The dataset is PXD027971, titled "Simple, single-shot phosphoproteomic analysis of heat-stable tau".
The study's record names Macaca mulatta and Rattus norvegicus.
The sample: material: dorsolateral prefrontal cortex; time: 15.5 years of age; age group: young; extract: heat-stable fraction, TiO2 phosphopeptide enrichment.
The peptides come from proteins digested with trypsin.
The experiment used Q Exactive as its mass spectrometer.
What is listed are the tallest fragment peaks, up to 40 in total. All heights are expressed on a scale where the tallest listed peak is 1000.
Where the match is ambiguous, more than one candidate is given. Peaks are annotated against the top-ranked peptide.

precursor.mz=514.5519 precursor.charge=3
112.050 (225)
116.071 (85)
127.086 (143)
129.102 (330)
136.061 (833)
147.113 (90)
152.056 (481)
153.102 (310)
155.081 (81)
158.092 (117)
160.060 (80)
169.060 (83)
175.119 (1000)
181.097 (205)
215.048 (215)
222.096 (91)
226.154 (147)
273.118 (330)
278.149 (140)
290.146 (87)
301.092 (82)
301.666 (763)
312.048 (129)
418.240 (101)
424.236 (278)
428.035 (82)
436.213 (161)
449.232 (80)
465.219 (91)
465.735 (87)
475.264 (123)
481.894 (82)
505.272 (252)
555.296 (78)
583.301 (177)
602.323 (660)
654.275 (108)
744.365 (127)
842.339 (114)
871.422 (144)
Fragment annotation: 175.12 = y1 +R | 290.15 = y2 +D | 418.24 = y3 +K | 505.27 = y4 +S | 602.32 = y5 +P | 301.67 = y5²⁺ | 871.42 = y8 +PGD | 436.21 = y8²⁺ | 158.09 = y1-NH3 | 273.12 = y2-NH3 | 583.30 = y11-H3PO4²⁺ | 181.10 = b2-H3PO4 | 278.15 = b3-H3PO4 | 842.34 = b8-H3PO4 | 481.89 = prec-H3PO4³⁺ | 127.09 = int. PG-CO | 155.08 = int. PG | 226.15 = int. PK
ID: T(ph)PPKS(ph)PGDPSKDR
Assignment confidence: 99%
PTMs: phosphorylation on T1 and phosphorylation on S5
Chemical formula: C58H98N18O27P2
Precursor mass error: +0.9 ppm
Intensity explained: 54%
Bond coverage: 6 of 12
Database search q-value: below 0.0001
Protein match: Tubulin polymerization-promoting protein (TPPP, F6YD17)
Location: 14-26
Species: Macaca mulatta
Stretches of unproven order: T1-S5, P6-D8